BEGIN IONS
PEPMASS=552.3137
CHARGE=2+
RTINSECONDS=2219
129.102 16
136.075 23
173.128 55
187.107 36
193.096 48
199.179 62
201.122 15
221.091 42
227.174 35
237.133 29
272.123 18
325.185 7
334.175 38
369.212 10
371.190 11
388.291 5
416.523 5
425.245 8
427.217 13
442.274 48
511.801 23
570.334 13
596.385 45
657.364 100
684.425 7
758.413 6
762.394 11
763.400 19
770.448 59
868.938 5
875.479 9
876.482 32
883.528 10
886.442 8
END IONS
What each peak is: imm. Y = 136.075, int LS-CO = 173.128, a2+ = 193.096, int LL-CO = 199.179, int LS = 201.122, b2+ = 221.091, int LL = 227.174, b3+ = 334.175, y4-NH3+ = 425.245, y4+ = 442.274, y5+ = 570.334, y6+ = 657.364, y7+ = 770.448, y8+ = 883.528
Proposed peptide: GYLLSQPGLR
P(correct): 0.99
Calculated mass: 1102.6135 Da; Error: -0.6 ppm; Backbone bonds with an ion: 5 of 9; Source protein: Galactofuranosyltransferase GlfT1 (glfT1, A0R5Z2); Protein's organism: Mycolicibacterium smegmatis; Precursor neutral mass: 1102.613 Da; Stretches of unproven order: G1-Y2, P7-R10

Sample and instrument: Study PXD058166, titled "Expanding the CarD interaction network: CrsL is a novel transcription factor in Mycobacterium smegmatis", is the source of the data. The specimen is from Mycolicibacterium smegmatis. Conditions of this sample: material: cells; genotype: CarD-FLAG; treatment: anhydrotetracycline induction; dose: 1 ng/mL anhydrotetracycline; time: exponential phase (6 h); medium: Middlebrook 7H9 with 0.2% glycerol and 0.05% Tween 80; extract: anti-FLAG immunoprecipitation eluate. The sample was digested using trypsin. The mass spectrometer used was Orbitrap Fusion Lumos, with HCD as the fragmentation method.